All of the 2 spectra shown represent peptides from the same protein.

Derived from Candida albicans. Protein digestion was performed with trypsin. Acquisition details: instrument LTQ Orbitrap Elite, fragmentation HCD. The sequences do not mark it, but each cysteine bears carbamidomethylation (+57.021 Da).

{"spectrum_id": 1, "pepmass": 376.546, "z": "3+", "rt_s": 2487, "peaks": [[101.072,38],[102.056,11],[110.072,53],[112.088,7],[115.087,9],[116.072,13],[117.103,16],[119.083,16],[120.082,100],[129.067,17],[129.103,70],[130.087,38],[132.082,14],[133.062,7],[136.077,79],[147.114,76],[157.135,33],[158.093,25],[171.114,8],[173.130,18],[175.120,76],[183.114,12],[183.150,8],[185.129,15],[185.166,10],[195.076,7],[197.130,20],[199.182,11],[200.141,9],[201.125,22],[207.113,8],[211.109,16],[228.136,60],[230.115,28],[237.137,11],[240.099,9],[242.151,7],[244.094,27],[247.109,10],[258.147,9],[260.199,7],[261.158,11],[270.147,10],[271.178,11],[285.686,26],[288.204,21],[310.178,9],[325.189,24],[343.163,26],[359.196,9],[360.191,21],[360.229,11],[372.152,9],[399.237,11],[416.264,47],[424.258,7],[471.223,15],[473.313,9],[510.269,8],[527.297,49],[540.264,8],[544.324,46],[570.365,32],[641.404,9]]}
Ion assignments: 175.120 (y1 +R), 288.204 (y2 +L), 416.264 (y3 +Q), 544.324 (y4 +Q), 228.136 (b2 +VQ), 343.163 (b3 +D), 471.223 (b4 +Q), 158.093 (y1-NH3), 271.178 (y2-NH3), 399.237 (y3-NH3), 527.297 (y4-NH3), 211.109 (b2-NH3), 200.141 (a2), 372.152 (internal QDQ), 101.072 (imm Q), 112.088 (imm R-NH3)
Candidate: VQDQIQQLR (very strong, 99%)

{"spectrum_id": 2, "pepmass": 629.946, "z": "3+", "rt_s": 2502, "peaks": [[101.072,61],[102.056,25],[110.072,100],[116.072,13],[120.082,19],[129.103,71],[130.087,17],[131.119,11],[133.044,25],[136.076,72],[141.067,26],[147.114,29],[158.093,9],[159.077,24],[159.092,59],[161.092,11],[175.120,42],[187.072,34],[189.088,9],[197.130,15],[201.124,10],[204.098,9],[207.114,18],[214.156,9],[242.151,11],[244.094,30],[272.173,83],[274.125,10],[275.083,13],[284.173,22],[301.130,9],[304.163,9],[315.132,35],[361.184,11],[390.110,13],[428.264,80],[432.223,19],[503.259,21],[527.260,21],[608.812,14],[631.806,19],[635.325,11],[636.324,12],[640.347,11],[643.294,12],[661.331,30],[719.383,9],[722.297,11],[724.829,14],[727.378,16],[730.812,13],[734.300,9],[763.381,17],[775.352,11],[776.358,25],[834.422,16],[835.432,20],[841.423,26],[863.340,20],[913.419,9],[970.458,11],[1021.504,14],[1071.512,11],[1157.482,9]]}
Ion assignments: 147.114 (y1 +K), 284.173 (y2 +H), 207.114 (y3²⁺ +E), 527.260 (y4 +N), 640.347 (y5 +L), 727.378 (y6 +S), 841.423 (y7 +N), 970.458 (y8 +E), 1071.512 (y9 +T), 730.812 (y12²⁺ +CND), 187.072 (b2 +AD), 315.132 (b3 +Q), 129.103 (y1-H2O), 130.087 (y1-NH3), 722.297 (y12-NH3²⁺), 159.077 (a2), 390.110 (internal CND), 101.072 (imm Q), 102.056 (imm E), 110.072 (imm H), 133.044 (imm C(cam))
Candidate: ADQLCNDTENSLNEHK (very strong, 99%)

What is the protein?
Heat shock protein SSC1, mitochondrial (SSC1, P83784).

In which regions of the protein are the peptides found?
ADQLCNDTENSLNEHK (563-578), VQDQIQQLR (589-597).

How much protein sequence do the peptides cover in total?
Covered residues: 25/648 (4%).